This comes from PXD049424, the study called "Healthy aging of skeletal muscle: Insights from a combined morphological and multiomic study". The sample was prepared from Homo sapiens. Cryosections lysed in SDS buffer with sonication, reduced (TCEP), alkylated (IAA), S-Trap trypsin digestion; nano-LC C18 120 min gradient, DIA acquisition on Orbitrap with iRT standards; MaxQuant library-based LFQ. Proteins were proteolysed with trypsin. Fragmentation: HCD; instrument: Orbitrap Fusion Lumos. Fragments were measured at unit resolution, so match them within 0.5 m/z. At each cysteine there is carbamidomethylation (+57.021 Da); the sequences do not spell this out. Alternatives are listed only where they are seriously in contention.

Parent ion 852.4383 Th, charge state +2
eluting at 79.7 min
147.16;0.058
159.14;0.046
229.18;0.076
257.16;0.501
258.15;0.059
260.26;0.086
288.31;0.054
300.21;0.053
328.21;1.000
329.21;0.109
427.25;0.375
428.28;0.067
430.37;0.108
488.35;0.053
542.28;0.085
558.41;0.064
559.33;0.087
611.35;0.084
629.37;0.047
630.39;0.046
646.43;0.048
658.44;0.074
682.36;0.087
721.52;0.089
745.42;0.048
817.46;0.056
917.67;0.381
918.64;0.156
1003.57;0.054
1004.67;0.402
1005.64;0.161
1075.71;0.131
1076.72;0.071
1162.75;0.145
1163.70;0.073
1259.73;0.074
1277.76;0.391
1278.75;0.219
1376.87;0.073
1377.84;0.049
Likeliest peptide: (fo)-DLAVDSASPVYQAVIK (fairly high)
Formula: C76H122N18O26
Monoisotopic mass: 1702.8778 Da
Cleavages seen: 12 of 15
From protein: LIM domain-binding protein 3 (LDB3, O75112)
Protein's organism: Homo sapiens
Measured neutral mass: 1702.862 Da
Residues whose order the peaks leave open: D1-L2, P9-V10, A13-V14
Matched peaks: y1 147.16, a2 229.18, b2 257.16, y2 260.26, a3 300.21, b3 328.21, b4 427.25, b4 iso1 428.28, y4 430.37, b5 542.28, y5 558.41, b6-H2O 611.35, b6 629.37, b7-H2O 682.36, y6 721.52, y8 917.67, y8 iso1 918.64, y9 1004.67, y9 iso1 1005.64, y10 1075.71, y10 iso1 1076.72, y11 1162.75, y11 iso1 1163.70, y12-H2O 1259.73, y12 1277.76, y12 iso1 1278.75, y13 1376.87, y13 iso1 1377.84